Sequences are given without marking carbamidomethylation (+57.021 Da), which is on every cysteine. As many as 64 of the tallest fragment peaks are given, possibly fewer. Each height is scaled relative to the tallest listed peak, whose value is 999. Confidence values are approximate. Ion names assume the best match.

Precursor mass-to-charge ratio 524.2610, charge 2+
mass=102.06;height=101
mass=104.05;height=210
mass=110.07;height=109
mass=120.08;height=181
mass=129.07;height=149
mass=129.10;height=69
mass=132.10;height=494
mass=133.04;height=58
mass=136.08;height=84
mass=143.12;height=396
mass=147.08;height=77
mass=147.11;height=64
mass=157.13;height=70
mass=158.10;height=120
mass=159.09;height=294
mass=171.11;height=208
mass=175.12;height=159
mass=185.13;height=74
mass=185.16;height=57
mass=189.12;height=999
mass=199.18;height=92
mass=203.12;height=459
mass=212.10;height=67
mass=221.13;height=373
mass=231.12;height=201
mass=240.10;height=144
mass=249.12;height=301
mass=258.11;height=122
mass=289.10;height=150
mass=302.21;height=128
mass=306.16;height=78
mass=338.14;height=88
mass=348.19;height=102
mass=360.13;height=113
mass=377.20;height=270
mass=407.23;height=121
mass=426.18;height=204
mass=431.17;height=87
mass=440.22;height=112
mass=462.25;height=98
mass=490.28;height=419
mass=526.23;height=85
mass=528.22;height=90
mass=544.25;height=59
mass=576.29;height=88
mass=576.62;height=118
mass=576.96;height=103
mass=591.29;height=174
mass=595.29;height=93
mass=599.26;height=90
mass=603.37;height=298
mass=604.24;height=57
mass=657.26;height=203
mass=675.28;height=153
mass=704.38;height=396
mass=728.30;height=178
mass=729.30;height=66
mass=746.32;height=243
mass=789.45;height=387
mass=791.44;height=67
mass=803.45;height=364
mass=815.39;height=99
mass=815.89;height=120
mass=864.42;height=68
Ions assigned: y2 at 189.12, y1 at 132.10, b7 at 746.32, y2-H2O at 171.11, b6-H2O at 657.26, b7-H2O at 728.30, b6 at 675.28, y3 at 302.21, internal CQA at 360.13, a1 at 102.06, internal CQAA at 431.17, immonium C(cam) at 133.04, b5 at 604.24
Putative peptide: ESVCQAALGL 99%
PTMs: only the fixed ones
Calculated monoisotopic mass: 1046.5066 Da
Mass error: +0.8 ppm
Share of listed intensity explained: 27%
Bond coverage: 5 of 9
Organism: Rattus norvegicus
Measured neutral mass: 1046.507 Da
Termini: one end was not made by the enzyme
Order not shown by the fragments: E1-Q5

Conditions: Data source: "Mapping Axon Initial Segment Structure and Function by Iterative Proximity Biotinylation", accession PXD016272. The sample was sourced from Rattus norvegicus. Digestion was done with trypsin. Ions fragmented via HCD.